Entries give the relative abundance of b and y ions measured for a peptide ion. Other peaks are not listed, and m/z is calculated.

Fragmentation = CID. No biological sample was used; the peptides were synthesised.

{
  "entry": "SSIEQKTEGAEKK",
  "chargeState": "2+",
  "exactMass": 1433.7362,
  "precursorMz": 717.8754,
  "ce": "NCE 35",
  "mz_values": [275.2078,288.1554,387.7032,404.2504,417.1980,445.7507,452.2245,475.2875,509.7800,516.2538,532.3090,545.2566,574.3013,580.7751,630.8433,644.8226,661.3515,673.3515,674.3594,762.3992,774.3992,890.4942,903.4418,960.4633,1018.5527,1031.5004,1147.5953,1160.5430,1260.6794,1288.6379],
  "intensity_values": [0.34,0.06,0.02,0.08,0.20,0.01,0.02,0.07,0.17,0.04,0.57,0.16,0.39,0.03,0.62,0.24,0.36,0.17,0.32,0.95,0.29,0.63,0.45,0.08,0.54,0.21,0.28,1.00,0.05,0.43],
  "ion": ["y2","b3","b7++","y3","b4","y8++","b8++","y4","y9++","b10++","y5","b5","y10++","b11++","y11++","b12++","y6","b6","y12++","y7","b7","y8","b8","b9","y9","b10","y10","b11","y11","b12"]
}

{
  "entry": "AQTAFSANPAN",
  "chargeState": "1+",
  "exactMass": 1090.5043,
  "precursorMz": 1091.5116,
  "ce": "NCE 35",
  "mz_values": [372.1878,415.1936,486.2307,519.2562,573.2627,606.2882,677.3253,720.3311,791.3682,888.4210,892.4159,959.4581,1020.4745],
  "intensity_values": [0.01,0.11,0.02,0.06,0.12,0.02,0.19,0.23,1.00,0.15,0.12,0.50,0.03],
  "ion": ["b4","y4","y5","b5","y6","b6","b7","y7","y8","b9","y9","b10","y10"]
}

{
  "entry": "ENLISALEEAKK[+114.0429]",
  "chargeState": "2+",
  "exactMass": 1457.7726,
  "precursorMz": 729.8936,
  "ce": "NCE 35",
  "mz_values": [244.0928,261.1557,357.1768,389.2507,451.7507,460.2878,470.2609,495.2667,551.8088,557.2930,589.3304,599.8193,608.3508,628.3301,665.3723,718.3730,741.4141,831.4570,870.4567,902.4942,989.5262,999.4993,1070.5364,1102.6102,1198.6313,1215.6943,1329.7373],
  "intensity_values": [0.08,0.13,0.22,0.17,0.01,0.20,0.09,0.01,0.03,0.03,0.27,0.02,0.05,0.07,0.03,0.38,0.04,0.45,0.06,0.30,1.00,0.06,0.09,0.19,0.07,0.04,0.05],
  "ion": ["b2","y1","b3","y2","y7++","y3","b4","y8++","y9++","b5","y4","b11++","y10++","b6","y11++","y5","b7","y6","b8","y7","y8","b9","b10","y9","b11","y10","y11"]
}